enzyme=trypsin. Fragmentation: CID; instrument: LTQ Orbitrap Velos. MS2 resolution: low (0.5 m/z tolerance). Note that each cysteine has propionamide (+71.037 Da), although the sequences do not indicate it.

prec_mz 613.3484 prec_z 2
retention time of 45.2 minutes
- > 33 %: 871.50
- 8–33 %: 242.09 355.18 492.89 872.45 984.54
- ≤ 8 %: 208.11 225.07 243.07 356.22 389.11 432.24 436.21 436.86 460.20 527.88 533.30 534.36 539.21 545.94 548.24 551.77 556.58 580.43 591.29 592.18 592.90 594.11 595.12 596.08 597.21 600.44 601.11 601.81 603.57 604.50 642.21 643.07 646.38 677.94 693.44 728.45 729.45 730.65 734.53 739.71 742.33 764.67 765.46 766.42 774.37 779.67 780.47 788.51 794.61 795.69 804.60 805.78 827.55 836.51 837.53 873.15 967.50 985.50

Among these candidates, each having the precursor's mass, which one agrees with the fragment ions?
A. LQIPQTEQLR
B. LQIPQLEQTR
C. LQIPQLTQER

Best fit: C

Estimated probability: 99%
What each peak is:
- y3, 432.24
- y4, 533.30
- y5, 646.38
- y7, 871.50
- y7++, 436.21
- y8, 984.54
- y8++, 492.89
- b2, 242.09
- b3, 355.18
- b6, 693.44
- b2-NH3, 225.07
- prec-H2O++, 604.50
- b3 isotope, 356.22
- y4 isotope, 534.36
- y7 isotope, 872.45
- y8 isotope, 985.50